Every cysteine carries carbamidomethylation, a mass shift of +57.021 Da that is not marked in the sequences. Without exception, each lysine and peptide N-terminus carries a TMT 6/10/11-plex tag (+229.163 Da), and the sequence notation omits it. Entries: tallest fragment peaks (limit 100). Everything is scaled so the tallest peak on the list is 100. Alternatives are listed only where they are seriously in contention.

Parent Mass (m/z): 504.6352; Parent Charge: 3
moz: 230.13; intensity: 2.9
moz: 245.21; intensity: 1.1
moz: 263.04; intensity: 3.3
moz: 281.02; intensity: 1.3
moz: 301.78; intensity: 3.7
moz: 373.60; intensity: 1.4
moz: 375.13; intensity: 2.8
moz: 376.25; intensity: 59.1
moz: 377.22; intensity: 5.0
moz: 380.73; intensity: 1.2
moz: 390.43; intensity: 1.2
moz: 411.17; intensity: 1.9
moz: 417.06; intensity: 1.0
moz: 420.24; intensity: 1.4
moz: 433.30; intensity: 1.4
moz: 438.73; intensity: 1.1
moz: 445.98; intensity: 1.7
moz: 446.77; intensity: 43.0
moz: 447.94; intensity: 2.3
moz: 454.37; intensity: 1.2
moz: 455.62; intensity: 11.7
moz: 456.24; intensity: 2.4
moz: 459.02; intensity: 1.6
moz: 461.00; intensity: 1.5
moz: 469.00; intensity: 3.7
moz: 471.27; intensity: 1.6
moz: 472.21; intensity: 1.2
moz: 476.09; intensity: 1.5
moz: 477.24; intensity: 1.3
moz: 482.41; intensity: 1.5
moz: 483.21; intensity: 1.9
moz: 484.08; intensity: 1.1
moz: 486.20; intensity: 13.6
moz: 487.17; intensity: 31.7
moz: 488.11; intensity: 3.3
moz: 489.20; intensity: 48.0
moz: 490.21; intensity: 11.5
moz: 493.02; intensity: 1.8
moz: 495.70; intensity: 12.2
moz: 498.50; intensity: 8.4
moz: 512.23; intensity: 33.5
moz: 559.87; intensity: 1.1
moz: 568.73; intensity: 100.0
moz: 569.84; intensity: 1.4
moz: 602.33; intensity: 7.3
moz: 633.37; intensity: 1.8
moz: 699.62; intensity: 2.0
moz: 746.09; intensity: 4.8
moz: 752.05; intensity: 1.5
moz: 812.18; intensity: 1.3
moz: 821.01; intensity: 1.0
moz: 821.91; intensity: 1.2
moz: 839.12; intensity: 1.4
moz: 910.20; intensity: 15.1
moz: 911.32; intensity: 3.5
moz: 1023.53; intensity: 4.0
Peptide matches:
- M(ox)DLFSALIK, probability 99%
Mods: oxidation on M1
Error: +0.2 ppm
Intensity explained: 73%
Bond coverage: 3 of 8
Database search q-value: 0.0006
Organism: Mus musculus
Residues whose order the peaks leave open: M1-A6
Labelled peaks: 301.78 (y3^2), 376.25 (y1), 446.77 (b6-18^2), 455.62 (b6^2), 489.20 (y2), 490.21 (y2 iso1), 498.50 (precursor-18^3), 512.23 (b7^2), 568.73 (b8^2 or y8^2), 602.33 (y3), 910.20 (b6), 911.32 (b6 iso1), 1023.53 (b7)

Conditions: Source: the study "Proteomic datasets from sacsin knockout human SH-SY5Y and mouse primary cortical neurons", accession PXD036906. The sample was sourced from Mus musculus. Proteolysis: trypsin. The data were collected using CID fragmentation. MS2 resolution: low (0.5 m/z tolerance).